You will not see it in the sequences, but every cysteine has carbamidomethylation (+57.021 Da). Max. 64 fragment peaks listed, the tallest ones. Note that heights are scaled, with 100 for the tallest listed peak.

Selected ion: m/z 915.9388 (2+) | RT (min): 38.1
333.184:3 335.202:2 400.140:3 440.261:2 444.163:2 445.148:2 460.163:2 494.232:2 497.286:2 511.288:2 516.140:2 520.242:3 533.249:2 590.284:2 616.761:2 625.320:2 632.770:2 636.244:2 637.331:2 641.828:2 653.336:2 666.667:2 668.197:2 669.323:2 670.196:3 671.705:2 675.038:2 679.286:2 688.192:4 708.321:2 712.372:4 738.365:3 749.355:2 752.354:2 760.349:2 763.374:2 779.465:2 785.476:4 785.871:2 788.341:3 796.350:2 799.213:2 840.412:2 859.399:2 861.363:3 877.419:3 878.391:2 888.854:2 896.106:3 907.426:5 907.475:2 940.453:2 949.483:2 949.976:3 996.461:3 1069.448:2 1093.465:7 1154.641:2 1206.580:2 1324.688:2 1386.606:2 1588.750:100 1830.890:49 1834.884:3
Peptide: IEPGIDITDQSEAEWK (probable, 90%)
Formula: C80H123N19O30; Calculated monoisotopic mass: 1829.8683 Da; Precursor error: -2.9 ppm; Intensity explained: 59%; Backbone bonds with an ion: 6 of 15; Order not fixed by the main ion series: P3-D6, T8-D9, S11-K16
Fragment ions: 625.320 = b6, 749.355 = y6, 785.871 = y14-H2O++, 859.399 = y15++, 877.419 = y7, 907.426 = prec-NH3++, 1093.465 = y9, 1206.580 = y10, 1588.750 = y14, 1830.890 = prec

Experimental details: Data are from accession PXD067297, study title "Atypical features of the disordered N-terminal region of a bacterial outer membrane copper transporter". Species sampled: Caulobacter vibrioides NA1000. Conditions of this sample: strain: NA1000; medium: PYE. The sample was digested using trypsin. Source instrument: timsTOF Pro.